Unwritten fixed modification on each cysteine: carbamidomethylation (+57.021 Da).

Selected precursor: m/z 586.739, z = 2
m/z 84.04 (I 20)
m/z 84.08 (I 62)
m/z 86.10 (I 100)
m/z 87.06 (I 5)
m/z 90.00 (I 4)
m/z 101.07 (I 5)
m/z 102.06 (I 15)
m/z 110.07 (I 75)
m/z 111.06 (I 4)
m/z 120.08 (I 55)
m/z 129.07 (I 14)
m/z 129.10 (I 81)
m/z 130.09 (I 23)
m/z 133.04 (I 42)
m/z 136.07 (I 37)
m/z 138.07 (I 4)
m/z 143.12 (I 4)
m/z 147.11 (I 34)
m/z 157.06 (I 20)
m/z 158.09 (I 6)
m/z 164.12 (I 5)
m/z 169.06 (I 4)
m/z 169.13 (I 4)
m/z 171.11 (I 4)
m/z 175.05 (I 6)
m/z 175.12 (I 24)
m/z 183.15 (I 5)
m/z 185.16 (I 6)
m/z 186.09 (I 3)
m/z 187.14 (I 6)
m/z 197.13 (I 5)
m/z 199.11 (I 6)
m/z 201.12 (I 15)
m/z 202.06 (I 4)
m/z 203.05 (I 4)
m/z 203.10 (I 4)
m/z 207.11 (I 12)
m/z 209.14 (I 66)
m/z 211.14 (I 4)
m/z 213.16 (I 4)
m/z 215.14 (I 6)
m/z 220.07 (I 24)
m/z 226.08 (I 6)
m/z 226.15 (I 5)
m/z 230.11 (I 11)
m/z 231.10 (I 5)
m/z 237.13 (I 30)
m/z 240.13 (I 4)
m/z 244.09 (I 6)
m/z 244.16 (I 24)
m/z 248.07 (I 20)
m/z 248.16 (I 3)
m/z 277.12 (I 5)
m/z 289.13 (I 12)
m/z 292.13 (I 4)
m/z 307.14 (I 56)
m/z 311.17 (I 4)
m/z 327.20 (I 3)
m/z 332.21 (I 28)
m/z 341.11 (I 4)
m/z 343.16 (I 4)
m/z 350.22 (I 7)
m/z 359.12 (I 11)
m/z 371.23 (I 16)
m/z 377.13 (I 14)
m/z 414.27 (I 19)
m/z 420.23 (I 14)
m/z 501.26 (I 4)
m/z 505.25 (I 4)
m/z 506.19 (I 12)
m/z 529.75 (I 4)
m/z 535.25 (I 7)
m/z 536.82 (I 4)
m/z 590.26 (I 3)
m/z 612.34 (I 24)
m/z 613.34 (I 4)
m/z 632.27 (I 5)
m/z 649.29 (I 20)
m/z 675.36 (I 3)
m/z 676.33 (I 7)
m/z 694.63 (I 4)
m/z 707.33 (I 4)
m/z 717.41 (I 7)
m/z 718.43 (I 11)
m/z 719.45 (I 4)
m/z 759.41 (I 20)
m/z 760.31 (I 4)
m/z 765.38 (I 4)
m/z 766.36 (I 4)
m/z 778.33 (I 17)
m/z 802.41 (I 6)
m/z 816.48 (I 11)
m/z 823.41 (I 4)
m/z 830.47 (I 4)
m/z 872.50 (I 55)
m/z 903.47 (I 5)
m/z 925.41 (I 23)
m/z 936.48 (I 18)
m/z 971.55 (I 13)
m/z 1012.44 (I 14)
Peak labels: 84.04: immonium E-H2O, 84.08: immonium K-NH3, 86.10: immonium L/I, 87.06: immonium N, 102.06: immonium E, 120.08: immonium F, 129.10: y1-H2O, 130.09: y1-NH3, 133.04: a1, 147.11: y1, 220.07: a2, 248.07: b2, 289.13: y2-H2O, 307.14: y2, 341.11: END-H2O internal, 343.16: NDI internal, 359.12: END internal, 377.13: b3-H2O, 420.23: y3, 506.19: FEND internal, 535.25: y4, 632.27: y5-NH3, 649.29: y5, 778.33: y6, 925.41: y7, 1012.44: y8
Sequences that fit:
1. CSFENDICK, 99%
Elemental formula: C47H73N13O18S2
Theoretical neutral mass: 1171.4638 Da
Intensity explained: 47%
Backbone bonds with an ion: 8 of 8
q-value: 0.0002
Precursor neutral mass: 1171.463 Da

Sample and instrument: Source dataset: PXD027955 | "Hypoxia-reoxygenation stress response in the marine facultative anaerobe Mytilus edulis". Organism of origin: Mytilus edulis. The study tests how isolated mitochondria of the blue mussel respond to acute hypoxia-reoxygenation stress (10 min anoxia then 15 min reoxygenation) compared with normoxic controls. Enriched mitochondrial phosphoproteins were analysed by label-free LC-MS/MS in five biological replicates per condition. Sample conditions: material: digestive gland mitochondria; extract: phosphoprotein enrichment; treatment: normoxic control. The protease used was trypsin. Acquisition was done on Q Exactive.